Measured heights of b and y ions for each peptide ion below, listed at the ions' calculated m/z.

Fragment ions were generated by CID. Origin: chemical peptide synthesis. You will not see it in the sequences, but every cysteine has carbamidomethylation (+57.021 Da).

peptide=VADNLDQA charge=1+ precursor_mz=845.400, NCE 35
333.140[20] y_3 / 400.183[40] b_4 / 446.225[40] y_4
513.267[360] b_5 / 560.267[80] y_5 / 628.294[790] b_6
675.294[190] y_6 / 746.332[110] y_7 / 756.352[1000] b_7

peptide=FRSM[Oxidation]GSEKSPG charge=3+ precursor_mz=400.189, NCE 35
173.092[167] y_2 / 260.124[56] y_3 / 269.626[83] b_4^2+
298.136[56] b_5^2+ / 302.650[56] y_6^2+ / 304.177[111] b_2
331.161[56] y_7^2+ / 341.652[333] b_6^2+ / 388.219[1000] y_4
391.209[83] b_3 / 448.195[167] y_9^2+ / 470.221[56] b_8^2+
513.737[361] b_9^2+ / 517.262[389] y_5 / 526.245[28] y_10^2+
538.244[56] b_4 / 595.266[28] b_5 / 604.294[56] y_6
661.315[56] y_7

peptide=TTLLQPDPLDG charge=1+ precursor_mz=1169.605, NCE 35
401.203[150] y_4 / 557.329[130] b_5 / 613.283[1000] y_6
654.382[20] b_6 / 741.341[160] y_7 / 769.409[120] b_7
854.425[110] y_8 / 866.462[20] b_8 / 967.509[110] y_9
979.546[160] b_9 / 1094.573[790] b_10